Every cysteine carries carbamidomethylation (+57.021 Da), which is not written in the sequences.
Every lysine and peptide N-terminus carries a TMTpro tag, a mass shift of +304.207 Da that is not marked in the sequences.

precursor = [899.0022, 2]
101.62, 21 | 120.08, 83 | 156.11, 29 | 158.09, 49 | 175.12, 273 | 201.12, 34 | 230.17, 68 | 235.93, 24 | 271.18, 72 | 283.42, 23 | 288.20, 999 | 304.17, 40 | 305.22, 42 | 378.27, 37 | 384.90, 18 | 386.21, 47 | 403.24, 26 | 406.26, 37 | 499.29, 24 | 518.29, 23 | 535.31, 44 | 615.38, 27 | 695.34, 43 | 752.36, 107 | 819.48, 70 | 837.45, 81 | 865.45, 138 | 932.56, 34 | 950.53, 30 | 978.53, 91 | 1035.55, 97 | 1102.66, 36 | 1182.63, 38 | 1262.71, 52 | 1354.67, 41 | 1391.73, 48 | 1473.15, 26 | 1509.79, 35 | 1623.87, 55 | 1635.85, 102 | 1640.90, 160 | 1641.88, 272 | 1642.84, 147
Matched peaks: y1 +R (175.12) | y2 +L (288.20) | y3 +D (403.24) | y5 +VL (615.38) | y7 +GF (819.48) | y8 +L (932.56) | y10 +GL (1102.66) | y11 +C (1262.71) | y12 +E (1391.73) | b1 +T (406.26) | b2 +E (535.31) | b3 +C (695.34) | b4 +G (752.36) | b5 +L (865.45) | b6 +L (978.53) | b7 +G (1035.55) | b8 +F (1182.63) | b11 +VLD (1509.79) | y1-NH3 (158.09) | y2-NH3 (271.18) | y3-NH3 (386.21) | y4-NH3 (499.29) | a1 (378.27) | a5 (837.45) | int(GFV) (304.17) | imm F (120.08) | whole tag (305.22)
Sequence: TECGLLGFVLDLR, probability 99%
Chemical formula: C74[13C]7H134N18[15N]2O23S
Calculated mass: 1795.9827 Da
Mass error: +4.0 ppm
Cleavages seen: 11 of 12
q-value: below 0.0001
Protein: Plasma membrane calcium-transporting ATPase 2 (Atp2b2, Q9R0K7)
Order taken from the database: V9-L10

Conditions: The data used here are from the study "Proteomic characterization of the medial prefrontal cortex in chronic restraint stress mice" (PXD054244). This one is from Mus musculus. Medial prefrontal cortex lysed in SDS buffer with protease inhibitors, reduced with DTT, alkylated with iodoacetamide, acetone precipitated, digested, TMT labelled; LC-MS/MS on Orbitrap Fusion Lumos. Sample details: material: medial prefrontal cortex. Digestion was done with trypsin. The mass spectrometer was Orbitrap Fusion Lumos.